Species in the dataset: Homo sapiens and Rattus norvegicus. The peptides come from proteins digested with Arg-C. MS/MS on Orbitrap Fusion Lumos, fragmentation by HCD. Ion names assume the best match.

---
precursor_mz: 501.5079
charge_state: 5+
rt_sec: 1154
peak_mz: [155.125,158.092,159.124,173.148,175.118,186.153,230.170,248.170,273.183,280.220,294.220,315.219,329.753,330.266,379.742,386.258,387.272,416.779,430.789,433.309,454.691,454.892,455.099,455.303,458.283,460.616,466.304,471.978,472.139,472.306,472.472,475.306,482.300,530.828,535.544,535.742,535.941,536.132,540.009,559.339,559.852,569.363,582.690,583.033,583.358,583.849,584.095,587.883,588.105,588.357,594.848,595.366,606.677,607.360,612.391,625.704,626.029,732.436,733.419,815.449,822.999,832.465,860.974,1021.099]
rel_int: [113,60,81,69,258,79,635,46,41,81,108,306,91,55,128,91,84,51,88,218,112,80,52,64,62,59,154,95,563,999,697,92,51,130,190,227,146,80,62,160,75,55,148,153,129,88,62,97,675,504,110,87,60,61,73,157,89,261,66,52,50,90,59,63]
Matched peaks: 230.170 -> cleaved tag; 315.219 -> y3++; 175.118 -> y1; 559.339 -> b7++; 625.704 -> b12+++; 466.304 -> b5++; 582.690 -> b11+++; 530.828 -> b6++; 379.742 -> y4++; 594.848 -> b8++; 294.220 -> b1++; 430.789 -> b4++; 387.272 -> b3++; 606.677 -> y13+++; 158.092 -> y1-NH3
Likeliest peptide: [TMT6plex]-K[TMT6plex]VSSAEGAAK[TMT6plex]EEPK[TMT6plex]R [high, 99%]
Chemical formula: C98[13C]16H195N25[15N]4O32
Bonds covered: 11 of 14
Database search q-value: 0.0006
Protein's organism: Homo sapiens
Residues the ladder does not order: A9-E11, P13-K14